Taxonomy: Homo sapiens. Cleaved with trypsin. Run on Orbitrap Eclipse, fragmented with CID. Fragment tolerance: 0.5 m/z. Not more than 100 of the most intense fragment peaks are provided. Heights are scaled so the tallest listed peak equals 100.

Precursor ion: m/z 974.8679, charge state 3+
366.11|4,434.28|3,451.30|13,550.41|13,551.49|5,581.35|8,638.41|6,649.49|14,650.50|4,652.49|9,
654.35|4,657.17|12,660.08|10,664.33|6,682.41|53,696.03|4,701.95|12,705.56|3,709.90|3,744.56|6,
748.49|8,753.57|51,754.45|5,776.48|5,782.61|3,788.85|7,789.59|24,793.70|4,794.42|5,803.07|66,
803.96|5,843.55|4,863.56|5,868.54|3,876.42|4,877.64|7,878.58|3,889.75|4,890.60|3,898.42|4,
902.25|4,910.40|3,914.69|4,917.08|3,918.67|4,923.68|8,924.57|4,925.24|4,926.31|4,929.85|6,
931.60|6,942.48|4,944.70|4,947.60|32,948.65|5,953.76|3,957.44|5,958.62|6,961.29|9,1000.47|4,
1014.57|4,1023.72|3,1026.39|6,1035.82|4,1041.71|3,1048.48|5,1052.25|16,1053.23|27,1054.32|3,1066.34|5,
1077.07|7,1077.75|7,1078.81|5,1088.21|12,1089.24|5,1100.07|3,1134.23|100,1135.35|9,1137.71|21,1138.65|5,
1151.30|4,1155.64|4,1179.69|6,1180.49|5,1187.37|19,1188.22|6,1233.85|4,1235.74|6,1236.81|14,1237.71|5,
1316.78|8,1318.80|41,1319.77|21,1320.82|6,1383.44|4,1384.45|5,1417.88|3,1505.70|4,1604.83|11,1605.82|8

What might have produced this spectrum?
[+304.2071]-VTTVASHTSDSDVPSGVTEVVVK[+304.2071] - very strong

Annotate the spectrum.
803.07 b13++
753.57 b12++
1318.80 y10
1137.71 b20++
1319.77 y10 isotope
1187.37 b21++
1236.81 b22++
649.49 y3
451.30 y1
550.41 y2
1088.21 b19++
1604.83 b13
660.08 y10++
652.49 b10++
923.68 b16++
1605.82 b13 isotope
748.49 y4
1077.75 y7
877.64 y5
863.56 b6
1078.81 y7 isotope
776.48 b5
650.50 y3 isotope
696.03 b11++
1505.70 b12
1023.72 b18++
1417.88 y11
434.28 y1-NH3
705.56 b4
878.58 y5 isotope

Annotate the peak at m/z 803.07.
For m/z 803.07, the assignment is b13++: the first 13 residues (VTTVASHTSDSDV), charge 2+.